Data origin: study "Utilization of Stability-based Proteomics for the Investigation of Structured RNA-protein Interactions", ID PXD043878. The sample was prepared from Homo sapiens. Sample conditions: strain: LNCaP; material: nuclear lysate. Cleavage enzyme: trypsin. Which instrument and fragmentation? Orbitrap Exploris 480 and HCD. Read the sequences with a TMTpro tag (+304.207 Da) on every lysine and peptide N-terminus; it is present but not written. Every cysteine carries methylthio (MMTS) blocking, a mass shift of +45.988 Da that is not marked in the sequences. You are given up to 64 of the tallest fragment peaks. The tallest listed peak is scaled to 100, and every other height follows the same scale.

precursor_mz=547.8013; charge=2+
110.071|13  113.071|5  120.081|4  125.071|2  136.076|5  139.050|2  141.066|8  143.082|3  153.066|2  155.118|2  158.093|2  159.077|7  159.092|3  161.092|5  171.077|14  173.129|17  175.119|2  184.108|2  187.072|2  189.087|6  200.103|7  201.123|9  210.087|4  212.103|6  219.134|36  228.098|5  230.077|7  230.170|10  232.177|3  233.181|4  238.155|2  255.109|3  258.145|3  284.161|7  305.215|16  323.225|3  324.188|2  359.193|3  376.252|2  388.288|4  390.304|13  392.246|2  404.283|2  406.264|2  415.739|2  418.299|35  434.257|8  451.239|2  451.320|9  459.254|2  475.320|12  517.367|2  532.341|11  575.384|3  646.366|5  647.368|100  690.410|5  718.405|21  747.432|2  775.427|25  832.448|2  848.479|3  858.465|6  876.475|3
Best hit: IGGDAGTSL
Conf.: 99%
Other contenders: nothing close
Elemental formula: C40[13C]7H80N10[15N]2O17; Explained intensity: 67%; Source protein: Far upstream element-binding protein 1 (FUBP1, Q96AE4); Protein positions: 45-53; Taxon: Homo sapiens; Peptide ends: one end was not made by the enzyme; Order taken from the database: S8-L9
Matched peaks:
ion	m/z
int. GT-H2O	141.066
int. GT	159.077
int. TS-CO	161.092
int. TS-H2O	171.077
int. DA	187.072
int. TS	189.087
y2-H2O	201.123
y2	219.134
int. GGD	230.077
cleaved tag	305.215
y4-H2O	359.193
a1	390.304
b1	418.299
b2	475.320
b3	532.341
b4	647.368
a5	690.410
b5	718.405
a6	747.432
b6	775.427
a7	848.479
b7-H2O	858.465
b7	876.475